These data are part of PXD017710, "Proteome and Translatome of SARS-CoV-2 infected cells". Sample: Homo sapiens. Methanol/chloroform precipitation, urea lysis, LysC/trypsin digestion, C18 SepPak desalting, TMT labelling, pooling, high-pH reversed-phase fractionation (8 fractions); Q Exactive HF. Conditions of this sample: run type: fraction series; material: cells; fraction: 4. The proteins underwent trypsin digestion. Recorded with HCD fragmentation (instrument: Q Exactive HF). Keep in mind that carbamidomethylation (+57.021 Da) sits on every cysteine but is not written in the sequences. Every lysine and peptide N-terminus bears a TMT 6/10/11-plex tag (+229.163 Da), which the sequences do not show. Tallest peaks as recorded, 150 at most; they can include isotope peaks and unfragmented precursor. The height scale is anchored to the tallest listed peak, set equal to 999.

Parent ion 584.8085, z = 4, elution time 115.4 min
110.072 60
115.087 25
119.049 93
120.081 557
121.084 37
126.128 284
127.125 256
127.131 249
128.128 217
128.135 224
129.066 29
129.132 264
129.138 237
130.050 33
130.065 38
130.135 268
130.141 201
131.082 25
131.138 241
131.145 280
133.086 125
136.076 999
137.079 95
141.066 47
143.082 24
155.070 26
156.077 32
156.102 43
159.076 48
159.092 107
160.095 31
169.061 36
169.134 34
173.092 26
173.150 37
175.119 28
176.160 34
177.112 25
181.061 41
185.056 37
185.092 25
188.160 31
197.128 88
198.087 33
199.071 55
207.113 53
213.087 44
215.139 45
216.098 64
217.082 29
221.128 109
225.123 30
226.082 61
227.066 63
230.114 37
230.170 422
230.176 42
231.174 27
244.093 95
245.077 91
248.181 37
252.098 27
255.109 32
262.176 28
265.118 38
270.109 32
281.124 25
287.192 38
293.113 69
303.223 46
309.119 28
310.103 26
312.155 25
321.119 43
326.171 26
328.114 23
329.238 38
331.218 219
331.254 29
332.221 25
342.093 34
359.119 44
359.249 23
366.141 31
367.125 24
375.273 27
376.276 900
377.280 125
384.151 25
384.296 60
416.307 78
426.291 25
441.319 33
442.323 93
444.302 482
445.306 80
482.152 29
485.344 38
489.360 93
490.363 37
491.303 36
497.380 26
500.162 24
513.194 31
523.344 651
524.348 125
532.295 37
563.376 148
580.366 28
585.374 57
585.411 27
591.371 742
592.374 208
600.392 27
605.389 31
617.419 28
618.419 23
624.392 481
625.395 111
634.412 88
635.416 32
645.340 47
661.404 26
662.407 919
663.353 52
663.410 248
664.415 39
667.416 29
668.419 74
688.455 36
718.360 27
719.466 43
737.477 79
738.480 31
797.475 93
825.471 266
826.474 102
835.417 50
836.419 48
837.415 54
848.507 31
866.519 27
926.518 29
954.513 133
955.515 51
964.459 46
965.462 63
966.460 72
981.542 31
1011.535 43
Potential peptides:
1. TLFAYEGTNEDELTFK (prob. 0.99)
Mods: only the fixed ones | Chemical formula: C101[13C]8H164N20[15N]2O34 | Explained intensity: 79% | Cleavages seen: 13 of 15 | From protein: CD2-associated protein (CD2AP, Q9Y5K6)
Identified fragments:
376.276,y1
523.344,y2
262.176,y2++
624.392,y3
737.477,y4
866.519,y5
981.542,y6
331.218,b1
444.302,b2
591.371,b3
662.407,b4
825.471,b5
954.513,b6
1011.535,b7
359.249,y1-NH3
719.466,y4-H2O
848.507,y5-H2O
426.291,b2-H2O
303.223,a1
416.307,a2
563.376,a3
634.412,a4
797.475,a5
926.518,a6
131.082,GT-CO internal
141.066,GT-H2O internal
159.076,GT internal
197.128,LT-H2O internal
198.087,TN-H2O internal
215.139,LT internal
216.098,TN internal
217.082,ED-CO internal
226.082,NE-H2O internal
227.066,ED-H2O internal
244.093,NE internal
245.077,ED internal
265.118,YE-CO internal
293.113,YE internal
359.119,NED internal
120.081,immonium F
136.076,immonium Y
230.170,whole tag
126.128,tag reporter
127.125,tag reporter
127.131,tag reporter
128.128,tag reporter
128.135,tag reporter
129.132,tag reporter
129.138,tag reporter
130.135,tag reporter
130.141,tag reporter
131.138,tag reporter
131.145,tag reporter
121.084,immonium F M+1
137.079,immonium Y M+1
231.174,whole tag M+1
332.221,b1 M+1
377.280,y1 M+1
445.306,b2 M+1
524.348,y2 M+1
592.374,b3 M+1
625.395,y3 M+1
635.416,a4 M+1
663.410,b4 M+1
664.415,b4 M+2
738.480,y4 M+1
826.474,b5 M+1
955.515,b6 M+1